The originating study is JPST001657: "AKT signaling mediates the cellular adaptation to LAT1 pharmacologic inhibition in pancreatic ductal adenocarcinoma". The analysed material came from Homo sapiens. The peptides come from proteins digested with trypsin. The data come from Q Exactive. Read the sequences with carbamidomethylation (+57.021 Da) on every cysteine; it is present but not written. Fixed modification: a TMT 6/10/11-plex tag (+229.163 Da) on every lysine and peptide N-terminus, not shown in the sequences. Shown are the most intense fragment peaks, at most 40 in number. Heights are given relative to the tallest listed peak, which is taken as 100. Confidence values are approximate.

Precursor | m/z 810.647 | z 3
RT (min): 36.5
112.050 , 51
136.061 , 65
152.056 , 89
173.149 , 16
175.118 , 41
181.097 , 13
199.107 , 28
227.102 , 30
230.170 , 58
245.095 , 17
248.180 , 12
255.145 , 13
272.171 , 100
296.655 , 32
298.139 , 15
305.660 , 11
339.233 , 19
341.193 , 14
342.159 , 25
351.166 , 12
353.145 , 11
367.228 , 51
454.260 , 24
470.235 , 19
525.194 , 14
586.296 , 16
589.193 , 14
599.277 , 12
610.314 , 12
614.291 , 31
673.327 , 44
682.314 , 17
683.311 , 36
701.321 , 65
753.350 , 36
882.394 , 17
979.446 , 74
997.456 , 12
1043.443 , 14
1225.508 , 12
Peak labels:
* 175.118 = y1
* 199.107 = int. PE-CO
* 227.102 = int. PE
* 230.170 = tag ion
* 245.095 = int. PM(+15.99)
* 255.145 = y2-NH3
* 272.171 = y2
* 298.139 = int. PEA
* 339.233 = a1
* 341.193 = y3-H3PO4
* 342.159 = b4-H2O²⁺
* 351.166 = b4²⁺
* 367.228 = b1
* 454.260 = b2
* 470.235 = y4-H3PO4
* 586.296 = a3
* 589.193 = int. PM(+15.99)GDGD
* 599.277 = y5-H3PO4
* 614.291 = b3
* 673.327 = a4
* 683.311 = b4-H2O
* 701.321 = b4
* 1043.443 = y9-H3PO4
* 1225.508 = b10-CH4SO
What it could be:
#1 HSCSPM(+15.99)GDGDPEAM(+15.99)EES(+79.97)PR (confidence 0.99)
Chemical formula: C89[13C]4H146N26[15N]O41PS3 | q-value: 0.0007 | Protein: Ubiquitin carboxyl-terminal hydrolase 36 (USP36, Q9P275) | Location: 936-954 | Neutral mass: 2428.919 Da